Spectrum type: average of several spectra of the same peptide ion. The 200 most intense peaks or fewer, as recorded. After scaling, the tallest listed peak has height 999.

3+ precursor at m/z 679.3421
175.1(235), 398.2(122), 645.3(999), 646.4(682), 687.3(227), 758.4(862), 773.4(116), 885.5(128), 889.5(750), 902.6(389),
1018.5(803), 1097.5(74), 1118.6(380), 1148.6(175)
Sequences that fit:
* QDFLNSLTVEMLNQDLR: fairly high
Modified residues: none; Molecular formula: C87H142N24O30S; Monoisotopic mass: 2035.0044 Da; Matched intensity: 65%; Order taken from the database: Q1-E10, N13-L16
Interpreted peaks:
| m/z | ion |
|---|---|
| 175.1 | y1+ |
| 645.3 | y5+ |
| 758.4 | y6+ |
| 889.5 | y7+ |
| 687.3 | b6-H2O+ or b12-H2O++ |
| 1018.5 | y8+ or b9+ |

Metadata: Organism of origin: Escherichia coli. The spectra were recorded with HCD fragmentation. Fragment m/z values are accurate only to about 0.5.